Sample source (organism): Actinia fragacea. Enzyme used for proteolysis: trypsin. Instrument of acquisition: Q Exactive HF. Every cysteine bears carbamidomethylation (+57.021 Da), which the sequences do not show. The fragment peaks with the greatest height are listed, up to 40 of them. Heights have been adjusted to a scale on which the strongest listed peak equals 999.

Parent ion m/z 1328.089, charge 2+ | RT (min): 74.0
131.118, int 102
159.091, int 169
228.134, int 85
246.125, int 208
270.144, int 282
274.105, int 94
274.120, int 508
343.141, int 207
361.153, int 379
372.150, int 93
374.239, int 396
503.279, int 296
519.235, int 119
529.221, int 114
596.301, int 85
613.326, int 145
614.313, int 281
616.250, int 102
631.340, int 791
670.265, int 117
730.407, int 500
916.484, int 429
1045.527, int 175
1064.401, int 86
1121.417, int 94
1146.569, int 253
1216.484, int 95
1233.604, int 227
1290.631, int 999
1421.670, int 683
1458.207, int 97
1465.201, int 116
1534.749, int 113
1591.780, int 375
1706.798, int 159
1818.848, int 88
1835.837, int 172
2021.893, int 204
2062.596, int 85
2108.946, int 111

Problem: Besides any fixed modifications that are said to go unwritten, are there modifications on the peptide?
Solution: The answer is no.

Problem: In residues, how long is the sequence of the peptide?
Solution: 23 residues in total.

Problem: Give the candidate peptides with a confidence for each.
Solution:
  LCSWSGEEDGLMGSTEWVQENLK | 0.99

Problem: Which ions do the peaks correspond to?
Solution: y11 = 1290.631; y5 = 631.340; y12 = 1421.670; b2 = 274.120; y6 = 730.407; y7 = 916.484; y3 = 374.239; b3 = 361.153; y14 = 1591.780; y4 = 503.279; y5-NH3 = 614.313; y9 = 1146.569; y10 = 1233.604; a2 = 246.125; b3-H2O = 343.141; y18 = 2021.893; y8 = 1045.527; y16 = 1835.837; Imm-W = 159.091; y15 = 1706.798; y5-H2O = 613.326; b4-H2O = 529.221; y13 = 1534.749; y19 = 2108.946; b5-H2O = 616.250; b11-H2O = 1216.484; b10 = 1121.417; QEN internal = 372.150; b9 = 1064.401; VQ internal = 228.134

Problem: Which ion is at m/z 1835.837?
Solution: That peak, m/z 1835.837, is y16: the last 16 residues (EDGLMGSTEWVQENLK), charge 1+.